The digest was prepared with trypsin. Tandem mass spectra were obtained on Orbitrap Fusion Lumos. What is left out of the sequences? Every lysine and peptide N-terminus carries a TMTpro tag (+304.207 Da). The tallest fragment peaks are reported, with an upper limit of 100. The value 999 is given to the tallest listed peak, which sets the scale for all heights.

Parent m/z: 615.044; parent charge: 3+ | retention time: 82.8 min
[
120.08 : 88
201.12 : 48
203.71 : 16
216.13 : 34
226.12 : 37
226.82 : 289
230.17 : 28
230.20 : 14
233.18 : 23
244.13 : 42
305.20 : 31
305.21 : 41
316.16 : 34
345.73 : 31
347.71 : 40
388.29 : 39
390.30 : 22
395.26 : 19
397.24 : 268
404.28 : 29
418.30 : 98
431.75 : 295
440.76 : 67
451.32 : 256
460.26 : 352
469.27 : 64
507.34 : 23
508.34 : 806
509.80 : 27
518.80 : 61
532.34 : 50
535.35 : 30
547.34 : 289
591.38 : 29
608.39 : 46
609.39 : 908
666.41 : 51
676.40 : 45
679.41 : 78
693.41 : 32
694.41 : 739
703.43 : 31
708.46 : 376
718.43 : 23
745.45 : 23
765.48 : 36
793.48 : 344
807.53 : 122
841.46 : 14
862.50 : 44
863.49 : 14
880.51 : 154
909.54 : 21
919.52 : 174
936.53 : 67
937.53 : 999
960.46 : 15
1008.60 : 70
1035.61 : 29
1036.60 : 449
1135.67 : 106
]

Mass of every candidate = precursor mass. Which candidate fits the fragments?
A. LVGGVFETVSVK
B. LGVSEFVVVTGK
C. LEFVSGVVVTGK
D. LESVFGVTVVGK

It is C, LEFVSGVVVTGK. Counting the matched b and y ions gives 2 for A, 10 for B, 14 for C and 8 for D.

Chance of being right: 99%
Ion assignments: 937.53 (b6); 609.39 (y3); 508.34 (y2); 694.41 (b3); 1036.60 (b7); 708.46 (y4); 793.48 (b4); 547.34 (b2); 451.32 (y1); 919.52 (b6-H2O); 880.51 (b5); 807.53 (y5); 1135.67 (b8); 418.30 (b1); 120.08 (immonium F); 1008.60 (a7); 666.41 (a3); 201.12 (internal VT); 676.40 (b3-H2O); 862.50 (b5-H2O); 244.13 (internal VSG); 305.21 (intact tag); 226.12 (internal VSG-H2O); 765.48 (a4); 345.73 (y4-H2O++); 305.20 (y3++); 591.38 (y3-H2O); 390.30 (a1); 909.54 (a6); 395.26 (y5-H2O++)